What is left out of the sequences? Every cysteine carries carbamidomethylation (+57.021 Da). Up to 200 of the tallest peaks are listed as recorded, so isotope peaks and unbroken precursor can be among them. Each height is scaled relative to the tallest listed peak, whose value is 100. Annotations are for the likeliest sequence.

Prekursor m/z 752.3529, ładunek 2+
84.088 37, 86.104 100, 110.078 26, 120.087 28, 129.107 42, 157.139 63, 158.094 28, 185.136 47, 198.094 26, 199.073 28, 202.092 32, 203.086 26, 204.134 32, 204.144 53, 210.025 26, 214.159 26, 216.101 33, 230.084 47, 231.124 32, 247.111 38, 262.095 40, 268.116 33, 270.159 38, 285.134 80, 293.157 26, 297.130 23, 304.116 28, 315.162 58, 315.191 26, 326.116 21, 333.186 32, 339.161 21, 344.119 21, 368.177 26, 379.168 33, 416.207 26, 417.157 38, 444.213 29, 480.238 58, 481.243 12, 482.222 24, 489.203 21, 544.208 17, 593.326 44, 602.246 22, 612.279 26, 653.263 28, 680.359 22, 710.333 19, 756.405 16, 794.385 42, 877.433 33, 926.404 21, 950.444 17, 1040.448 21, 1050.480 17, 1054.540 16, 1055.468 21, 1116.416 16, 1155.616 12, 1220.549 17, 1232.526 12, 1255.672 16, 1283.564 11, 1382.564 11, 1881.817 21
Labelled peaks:
* 204.134 = y2+
* 333.186 = y3+
* 480.238 = y4+
* 593.326 = y5+
* 680.359 = y6+
* 794.385 = y7+
* 1232.526 = y10+
* 710.333 = b6+
* 315.162 = y3-H2O+
* 877.433 = y8-CH4SO+
* 1283.564 = b11-NH3+
* 157.139 = a2+
* 481.243 = y4+ isotope
Sequence: ALSQYM[Oxidation]NSLFEGK
ID confidence: almost certain
Next best: nothing close
PTMs: oxidation on M6 | Precursor mass error: -10.8 ppm | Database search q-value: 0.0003 | Precursor neutral mass: 1502.691 Da | Order taken from the database: A1-S3, Q4-M6, G12-K13

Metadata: Experimental condition: organism: Helicobacter pylori. Proteins were cut into peptides with trypsin.